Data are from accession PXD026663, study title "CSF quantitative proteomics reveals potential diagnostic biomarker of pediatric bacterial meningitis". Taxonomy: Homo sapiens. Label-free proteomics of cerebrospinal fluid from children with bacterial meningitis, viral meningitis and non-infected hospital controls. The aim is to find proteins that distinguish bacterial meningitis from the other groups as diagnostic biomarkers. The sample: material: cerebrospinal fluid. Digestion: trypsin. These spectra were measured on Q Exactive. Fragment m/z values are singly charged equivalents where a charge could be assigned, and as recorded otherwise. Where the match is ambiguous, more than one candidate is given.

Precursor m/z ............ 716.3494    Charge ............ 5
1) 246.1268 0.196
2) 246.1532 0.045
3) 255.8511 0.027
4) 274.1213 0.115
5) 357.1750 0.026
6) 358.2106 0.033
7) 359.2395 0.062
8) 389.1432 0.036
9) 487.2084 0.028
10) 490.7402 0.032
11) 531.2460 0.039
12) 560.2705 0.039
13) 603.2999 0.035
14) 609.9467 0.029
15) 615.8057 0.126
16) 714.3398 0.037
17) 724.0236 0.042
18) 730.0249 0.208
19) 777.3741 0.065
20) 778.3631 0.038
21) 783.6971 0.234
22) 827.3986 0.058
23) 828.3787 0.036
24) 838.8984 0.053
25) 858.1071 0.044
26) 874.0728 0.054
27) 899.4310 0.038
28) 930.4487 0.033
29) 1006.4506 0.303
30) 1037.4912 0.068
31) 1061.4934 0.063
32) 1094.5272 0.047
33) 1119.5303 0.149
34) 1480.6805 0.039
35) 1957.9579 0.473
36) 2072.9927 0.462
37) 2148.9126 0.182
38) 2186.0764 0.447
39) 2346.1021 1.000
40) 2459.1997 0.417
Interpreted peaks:
246.1532,y(2) +AR
359.2395,y(3) +L
357.1750,y(5)++ +C(+57.02)H(+57.02)
827.3986,y(6) +N
1061.4934,y(8) +YA
531.2460,y(8)++
1957.9579,y(16)
2072.9927,y(17) +D
2186.0764,y(18) +L
2346.1021,y(19) +C(+57.02)
2459.1997,y(20) +L
858.1071,y(21)+++ +L
714.3398,b(6)
1006.4506,b(8) +YE
1119.5303,b(9) +L
560.2705,b(9)++
246.1268,LC(+57.02)-CO internal
274.1213,LC(+57.02) internal
Rank 1: NLNEKDYELLC(+57.02)LDGTRKPVEEYANC(+57.02)H(+57.02)LAR (prob. 0.40)